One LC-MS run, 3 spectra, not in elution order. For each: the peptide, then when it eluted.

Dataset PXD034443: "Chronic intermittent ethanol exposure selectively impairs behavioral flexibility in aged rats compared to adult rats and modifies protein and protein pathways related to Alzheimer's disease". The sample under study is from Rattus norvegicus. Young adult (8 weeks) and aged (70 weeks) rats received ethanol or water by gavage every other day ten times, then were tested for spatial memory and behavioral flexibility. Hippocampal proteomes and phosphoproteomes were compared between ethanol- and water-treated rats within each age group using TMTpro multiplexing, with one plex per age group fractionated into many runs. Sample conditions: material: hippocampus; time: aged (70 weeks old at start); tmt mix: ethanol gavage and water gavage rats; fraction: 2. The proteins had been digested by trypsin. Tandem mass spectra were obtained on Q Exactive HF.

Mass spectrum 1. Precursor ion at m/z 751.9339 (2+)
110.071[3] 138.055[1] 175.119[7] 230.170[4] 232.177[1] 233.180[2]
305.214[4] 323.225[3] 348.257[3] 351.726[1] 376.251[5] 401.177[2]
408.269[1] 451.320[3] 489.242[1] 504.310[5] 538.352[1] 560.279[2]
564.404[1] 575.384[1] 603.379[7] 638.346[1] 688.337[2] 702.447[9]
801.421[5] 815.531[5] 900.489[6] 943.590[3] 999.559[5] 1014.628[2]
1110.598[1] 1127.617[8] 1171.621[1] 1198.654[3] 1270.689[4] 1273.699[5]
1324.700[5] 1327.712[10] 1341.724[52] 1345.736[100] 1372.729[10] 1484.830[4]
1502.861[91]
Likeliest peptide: (+304.21)-AQVVLQAANER - 99%
Ions assigned:
- y1, 175.119
- tag ion, 305.214
- a1, 348.257
- b1, 376.251
- y3-NH3, 401.177
- y4, 489.242
- b2, 504.310
- y5, 560.279
- a3, 575.384
- b3, 603.379
- y6, 688.337
- b4, 702.447
- y7, 801.421
- b5, 815.531
- y8, 900.489
- b6, 943.590
- y9, 999.559
- b7, 1014.628
- y10-NH3, 1110.598
- y10, 1127.617
- precursor, 1502.861
RT (min): 51.3

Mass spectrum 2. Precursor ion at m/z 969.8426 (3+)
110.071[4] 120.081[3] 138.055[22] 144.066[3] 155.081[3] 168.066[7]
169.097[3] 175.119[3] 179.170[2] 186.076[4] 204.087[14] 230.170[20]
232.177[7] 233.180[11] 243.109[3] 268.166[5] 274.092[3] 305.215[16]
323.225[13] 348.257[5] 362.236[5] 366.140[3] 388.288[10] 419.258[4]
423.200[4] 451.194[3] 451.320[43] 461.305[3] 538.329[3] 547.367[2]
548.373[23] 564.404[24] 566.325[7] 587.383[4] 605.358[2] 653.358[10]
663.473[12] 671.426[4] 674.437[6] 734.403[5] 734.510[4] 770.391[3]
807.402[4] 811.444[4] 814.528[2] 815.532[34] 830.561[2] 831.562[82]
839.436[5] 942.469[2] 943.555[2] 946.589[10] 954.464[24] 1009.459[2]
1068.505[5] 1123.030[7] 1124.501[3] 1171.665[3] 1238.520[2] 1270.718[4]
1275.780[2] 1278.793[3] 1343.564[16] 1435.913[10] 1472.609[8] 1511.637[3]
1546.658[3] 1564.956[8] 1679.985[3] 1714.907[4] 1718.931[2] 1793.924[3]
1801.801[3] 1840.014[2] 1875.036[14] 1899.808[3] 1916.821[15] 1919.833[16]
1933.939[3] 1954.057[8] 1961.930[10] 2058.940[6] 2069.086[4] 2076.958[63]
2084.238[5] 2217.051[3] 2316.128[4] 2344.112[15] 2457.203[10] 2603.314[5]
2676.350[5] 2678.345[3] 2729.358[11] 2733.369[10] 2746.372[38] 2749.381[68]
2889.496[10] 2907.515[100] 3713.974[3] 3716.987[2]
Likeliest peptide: (+304.21)-GGFSWDNC(+57.02)DEGK(+304.21)DPAVIK(+304.21) - 99%
Ions assigned:
- imm F, 120.081
- int PA, 169.097
- int PAV, 268.166
- tag ion, 305.215
- b1, 362.236
- b2, 419.258
- y1, 451.320
- a3, 538.329
- y2, 564.404
- b3, 566.325
- int GK(+304.21)D, 605.358
- b4, 653.358
- y3, 663.473
- int DEGK(+304.21), 734.403
- y4, 734.510
- a5, 811.444
- y5-NH3, 814.528
- y5, 831.562
- b5, 839.436
- y6, 946.589
- b6, 954.464
- b7, 1068.505
- b15²⁺, 1123.030
- b9, 1343.564
- y8, 1435.913
- b10, 1472.609
- y9, 1564.956
- y10, 1679.985
- y11, 1840.014
- a12, 1933.939
- y12, 1954.057
- b12, 1961.930
- b13-H2O, 2058.940
- y13, 2069.086
- b13, 2076.958
- a16, 2316.128
- b16, 2344.112
- b17, 2457.203
- precursor, 2907.515
RT (min): 67.8

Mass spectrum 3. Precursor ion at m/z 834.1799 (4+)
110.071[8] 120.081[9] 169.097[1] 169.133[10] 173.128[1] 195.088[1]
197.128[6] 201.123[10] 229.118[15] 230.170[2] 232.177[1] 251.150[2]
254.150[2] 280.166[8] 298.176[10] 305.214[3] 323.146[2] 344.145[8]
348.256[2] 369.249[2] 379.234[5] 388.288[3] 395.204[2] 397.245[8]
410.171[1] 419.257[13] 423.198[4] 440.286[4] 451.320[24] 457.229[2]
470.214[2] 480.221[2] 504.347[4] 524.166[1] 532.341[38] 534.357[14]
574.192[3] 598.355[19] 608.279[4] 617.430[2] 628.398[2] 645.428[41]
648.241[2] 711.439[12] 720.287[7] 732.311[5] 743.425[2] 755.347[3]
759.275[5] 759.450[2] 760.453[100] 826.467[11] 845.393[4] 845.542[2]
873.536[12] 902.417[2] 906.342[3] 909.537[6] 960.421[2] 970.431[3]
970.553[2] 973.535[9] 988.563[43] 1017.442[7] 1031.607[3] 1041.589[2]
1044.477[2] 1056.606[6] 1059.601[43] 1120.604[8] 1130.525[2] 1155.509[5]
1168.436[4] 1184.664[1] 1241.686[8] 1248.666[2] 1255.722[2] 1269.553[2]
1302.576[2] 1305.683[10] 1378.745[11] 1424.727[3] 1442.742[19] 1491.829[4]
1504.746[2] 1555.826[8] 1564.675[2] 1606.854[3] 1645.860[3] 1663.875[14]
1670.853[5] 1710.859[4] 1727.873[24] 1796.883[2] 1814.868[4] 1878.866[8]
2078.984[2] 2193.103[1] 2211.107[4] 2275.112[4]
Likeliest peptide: (+304.21)-NLLDIDAPVTVC(+47.98)GDIHGQFFDLM(+15.99)K(+304.21) - 90%
Ions assigned:
- imm H, 110.071
- imm F, 120.081
- int AP, 169.097
- int PV-CO, 169.133
- int VT-CO, 173.128
- int HG, 195.088
- int PV, 197.128
- int VT, 201.123
- int LD, 229.118
- int IH, 251.150
- int PVT-H2O, 280.166
- int PVT, 298.176
- tag ion, 305.214
- int HGQ, 323.146
- int DID, 344.145
- int PVTV, 397.245
- int FFD, 410.171
- b1, 419.257
- int GDIH, 423.198
- y1, 451.320
- int LDID, 457.229
- int HGQF, 470.214
- int GQFF, 480.221
- a2, 504.347
- b2, 532.341
- y2-CH4SO, 534.357
- y2, 598.355
- a3, 617.430
- b3-NH3, 628.398
- b3, 645.428
- y3, 711.439
- b4-NH3, 743.425
- b4, 760.453
- y4, 826.467
- a5, 845.542
- b5, 873.536
- y5-CH4SO, 909.537
- b6-H2O, 970.553
- y5, 973.535
- b6, 988.563
- a7, 1031.607
- b7-H2O, 1041.589
- y6-CH4SO, 1056.606
- b7, 1059.601
- y6, 1120.604
- y7-CH4SO, 1184.664
- y8-CH4SO, 1241.686
- y7, 1248.666
- b9, 1255.722
- y8, 1305.683
- y9-CH4SO, 1378.745
- y9-H2O, 1424.727
- y9, 1442.742
- y10-CH4SO, 1491.829
- y10, 1555.826
- y11-CH4SO, 1606.854
- y12-CH4SO, 1663.875
- y11, 1670.853
- y12-NH3, 1710.859
- y12, 1727.873
- y13-CH4SO, 1814.868
- y13, 1878.866
- y15, 2078.984
- y17-CH4SO, 2211.107
- y17, 2275.112
RT (min): 100.4